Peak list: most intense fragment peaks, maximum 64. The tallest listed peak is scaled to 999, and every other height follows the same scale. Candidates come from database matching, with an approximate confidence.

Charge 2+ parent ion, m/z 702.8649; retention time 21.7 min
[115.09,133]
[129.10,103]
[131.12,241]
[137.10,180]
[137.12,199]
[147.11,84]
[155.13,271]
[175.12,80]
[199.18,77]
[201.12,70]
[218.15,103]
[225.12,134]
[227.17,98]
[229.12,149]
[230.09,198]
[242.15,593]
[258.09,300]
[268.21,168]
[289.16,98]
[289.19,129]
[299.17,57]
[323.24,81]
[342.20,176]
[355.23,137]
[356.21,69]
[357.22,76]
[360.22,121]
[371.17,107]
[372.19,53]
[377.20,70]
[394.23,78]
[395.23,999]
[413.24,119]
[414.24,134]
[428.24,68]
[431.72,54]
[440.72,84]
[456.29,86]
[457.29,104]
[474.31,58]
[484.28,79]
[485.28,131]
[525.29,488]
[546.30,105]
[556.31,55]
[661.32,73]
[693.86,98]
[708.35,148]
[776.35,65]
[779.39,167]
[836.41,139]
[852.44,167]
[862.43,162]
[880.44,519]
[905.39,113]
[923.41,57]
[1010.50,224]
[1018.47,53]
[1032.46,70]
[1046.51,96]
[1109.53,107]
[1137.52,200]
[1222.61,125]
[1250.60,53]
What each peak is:
ion	m/z
y1	155.13
y2	268.21
y3	428.24
y4	525.29
y9	1010.50
b3	395.23
b6	708.35
b7	779.39
b8	880.44
b8(2+)	440.72
b10	1137.52
b11	1250.60
y1-H2O	137.12
b8-H2O	862.43
b8-H2O(2+)	431.72
a8	852.44
a10	1109.53
a11	1222.61
parent-H2O(2+)	693.86
internal PC[Carbamidomethyl]I	371.17
Top hit: R[Label:13C(6)15N(4)]LDPSEATPC[Carbamidomethyl]IK[Label:13C(6)15N(2)] [99%]
Mods: a heavy SILAC label on R1, carbamidomethylation on C10 and a heavy SILAC label on K12; Elemental formula: C46[13C]12H99N11[15N]6O20S; Monoisotopic mass: 1403.7198 Da; Bonds covered: 7 of 11; Precursor neutral mass: 1403.715 Da; Order not fixed by the main ion series: R1-D3, P4-E6

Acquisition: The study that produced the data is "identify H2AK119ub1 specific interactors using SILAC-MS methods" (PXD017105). Origin (species): Homo sapiens. Conditions of this sample: strain: HEK293T; material: nuclear extract pull-down; extract: mononucleosome pull-down, in-gel digest; bait: H2AK119ub1 mononucleosome and unmodified H2A mononucleosome mixed. Enzymatic digestion was performed using trypsin. The measurements used Q Exactive as the mass spectrometer and HCD for fragmentation.